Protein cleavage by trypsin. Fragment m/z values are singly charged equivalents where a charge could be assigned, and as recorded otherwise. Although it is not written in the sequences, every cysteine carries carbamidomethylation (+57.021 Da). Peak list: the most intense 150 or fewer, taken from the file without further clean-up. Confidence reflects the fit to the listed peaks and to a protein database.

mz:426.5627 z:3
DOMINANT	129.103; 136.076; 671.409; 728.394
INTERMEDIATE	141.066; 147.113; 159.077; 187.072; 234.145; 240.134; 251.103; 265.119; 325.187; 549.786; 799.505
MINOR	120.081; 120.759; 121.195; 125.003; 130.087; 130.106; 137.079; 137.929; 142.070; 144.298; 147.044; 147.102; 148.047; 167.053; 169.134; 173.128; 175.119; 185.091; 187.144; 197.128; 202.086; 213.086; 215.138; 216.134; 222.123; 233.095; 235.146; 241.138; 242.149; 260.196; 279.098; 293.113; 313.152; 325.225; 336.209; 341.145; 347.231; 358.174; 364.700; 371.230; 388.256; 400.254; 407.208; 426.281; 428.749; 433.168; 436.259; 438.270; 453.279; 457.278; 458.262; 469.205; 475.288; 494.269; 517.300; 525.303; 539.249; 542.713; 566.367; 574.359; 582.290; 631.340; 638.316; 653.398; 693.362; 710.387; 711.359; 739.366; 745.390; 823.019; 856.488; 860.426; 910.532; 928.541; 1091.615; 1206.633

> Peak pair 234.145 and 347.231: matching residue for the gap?
Measured gap 113.086 versus residue mass 113.084: a match to leucine or isoleucine (L/I).

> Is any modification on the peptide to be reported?
No reportable modification.

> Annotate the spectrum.
147.113 (y1 +K), 234.145 (y2 +S), 347.231 (y3 +I), 475.288 (y4 +Q), 574.359 (y5 +V), 671.409 (y6 +P), 336.209 (y6^2), 799.505 (y7 +K), 400.254 (y7^2), 928.541 (y8 +E), 1091.615 (y9 +Y), 1206.633 (y10 +D), 187.072 (b2 +AD), 129.103 (y1-H2O), 130.087 (y1-NH3), 216.134 (y2-H2O), 457.278 (y4-H2O), 458.262 (y4-NH3), 653.398 (y6-H2O), 910.532 (y8-H2O), 159.077 (a2), 169.134 (internal-PV-CO), 197.128 (internal-PV), 242.149 (internal-QI), 251.103 (internal-DY-CO), 265.119 (internal-YE-CO), 279.098 (internal-DY), 293.113 (internal-YE), 325.187 (internal-PVQ), 325.225 (internal-KPV), 438.270 (internal-PVQI), 453.279 (internal-KPVQ), 525.303 (internal-PVQIS), 136.076 (imm(Y)), 130.106 (y1-H2O 13C), 137.079 (imm(Y) 13C), 235.146 (y2 13C)

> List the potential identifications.
ADYEKPVQISK
Conf.: secure
Other possibilities: -